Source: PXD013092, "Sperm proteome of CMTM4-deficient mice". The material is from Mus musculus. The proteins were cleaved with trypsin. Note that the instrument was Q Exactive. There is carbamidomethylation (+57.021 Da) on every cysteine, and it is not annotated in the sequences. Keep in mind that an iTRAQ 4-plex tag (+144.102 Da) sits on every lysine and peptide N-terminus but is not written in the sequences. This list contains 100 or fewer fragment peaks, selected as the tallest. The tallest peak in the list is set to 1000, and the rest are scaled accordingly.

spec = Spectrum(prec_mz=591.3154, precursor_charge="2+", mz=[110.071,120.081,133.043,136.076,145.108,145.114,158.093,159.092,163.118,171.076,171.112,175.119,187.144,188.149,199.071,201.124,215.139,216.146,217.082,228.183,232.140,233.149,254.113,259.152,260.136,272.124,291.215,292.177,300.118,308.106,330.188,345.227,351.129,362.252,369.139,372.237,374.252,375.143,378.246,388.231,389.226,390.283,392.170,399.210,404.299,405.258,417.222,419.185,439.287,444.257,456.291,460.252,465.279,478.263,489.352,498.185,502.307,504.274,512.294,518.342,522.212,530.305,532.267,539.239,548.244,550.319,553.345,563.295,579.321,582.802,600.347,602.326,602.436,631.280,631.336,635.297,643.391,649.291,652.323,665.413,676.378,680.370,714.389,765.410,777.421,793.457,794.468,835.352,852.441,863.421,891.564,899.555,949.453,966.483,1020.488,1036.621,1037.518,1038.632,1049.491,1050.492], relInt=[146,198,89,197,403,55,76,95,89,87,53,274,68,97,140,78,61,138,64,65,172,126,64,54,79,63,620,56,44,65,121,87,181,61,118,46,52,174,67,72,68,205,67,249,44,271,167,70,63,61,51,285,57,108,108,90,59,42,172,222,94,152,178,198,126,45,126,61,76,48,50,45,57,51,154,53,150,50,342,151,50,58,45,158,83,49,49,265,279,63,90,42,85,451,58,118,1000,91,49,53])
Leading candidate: ANSILFCGR
How sure: firm
Modifications: only the fixed ones; Calculated monoisotopic mass: 1180.6145 Da; Precursor error: +1.5 ppm; Cleavages seen: 8 of 8; Organism: Mus musculus; Observed mass: 1180.616 Da; Residues whose order the peaks leave open: none
Fragment ions:
- 120.081: imm. F
- 133.043: imm. C(cam)
- 145.108: cleaved tag
- 158.093: y1-NH3
- 175.119: y1
- 188.149: a1
- 216.146: b1
- 232.140: y2
- 330.188: b2
- 375.143: y3-NH3
- 389.226: a3
- 392.170: y3
- 399.210: b3-H2O
- 417.222: b3
- 502.307: a4
- 512.294: b4-H2O
- 522.212: y4-NH3
- 530.305: b4
- 539.239: y4
- 582.802: p-NH3^2
- 635.297: y5-NH3
- 643.391: b5
- 652.323: y5
- 765.410: y6
- 852.441: y7
- 949.453: y8-NH3
- 966.483: y8